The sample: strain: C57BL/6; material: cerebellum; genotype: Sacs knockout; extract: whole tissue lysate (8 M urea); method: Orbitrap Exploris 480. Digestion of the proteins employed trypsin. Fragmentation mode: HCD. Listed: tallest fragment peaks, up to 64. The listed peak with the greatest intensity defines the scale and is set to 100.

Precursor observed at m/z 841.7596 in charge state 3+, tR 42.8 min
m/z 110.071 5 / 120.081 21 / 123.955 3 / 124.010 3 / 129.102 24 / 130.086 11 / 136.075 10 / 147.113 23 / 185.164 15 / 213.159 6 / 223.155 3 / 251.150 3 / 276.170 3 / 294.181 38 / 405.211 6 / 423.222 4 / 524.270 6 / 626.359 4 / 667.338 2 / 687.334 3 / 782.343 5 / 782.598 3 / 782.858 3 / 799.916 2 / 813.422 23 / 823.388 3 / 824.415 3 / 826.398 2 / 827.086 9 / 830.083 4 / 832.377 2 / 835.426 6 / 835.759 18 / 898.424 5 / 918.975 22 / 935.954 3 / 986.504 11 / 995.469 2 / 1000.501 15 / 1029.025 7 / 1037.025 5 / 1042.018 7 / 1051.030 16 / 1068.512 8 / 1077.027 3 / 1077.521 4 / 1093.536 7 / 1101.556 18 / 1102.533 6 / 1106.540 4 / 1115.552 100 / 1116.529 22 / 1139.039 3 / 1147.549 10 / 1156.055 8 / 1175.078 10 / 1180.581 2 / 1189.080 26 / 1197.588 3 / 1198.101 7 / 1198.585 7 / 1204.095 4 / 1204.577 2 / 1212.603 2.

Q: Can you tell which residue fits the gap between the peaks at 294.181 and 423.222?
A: It works out to 129.041, which fits glutamate (E) (residue mass 129.043).

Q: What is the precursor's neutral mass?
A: 2522.257 Da = 3 × (m/z − 1.00728).

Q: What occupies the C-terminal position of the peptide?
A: Residue: lysine (K).

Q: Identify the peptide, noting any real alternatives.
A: VLGTPTREQIREMNPNYTEFK
Est. probability: 0.99

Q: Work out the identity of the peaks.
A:
mz,ion
120.081,Imm-F
129.102,y1-18
130.086,y1-17
136.075,Imm-Y
147.113,y1
185.164,a2
213.159,b2
276.170,y2-18
294.181,y2
405.211,y3-18
423.222,y3
524.270,y4
626.359,b11(2+)
687.334,y5
813.422,b14(2+)
826.398,y13-18(2+)
835.759,parent-18(3+)
898.424,y7
918.975,b16(2+)
1000.501,b17(2+)
1042.018,b18-18(2+)
1051.030,b18(2+)
1068.512,y17-17(2+)
1077.027,y17(2+)
1077.521,y17(2+) 13C
1106.540,b19-18(2+)
1115.552,b19(2+)
1147.549,y19-17(2+)
1156.055,y19(2+)
1180.581,b20-17(2+)
1189.080,b20(2+)
1204.095,y20-17(2+)
1212.603,y20(2+)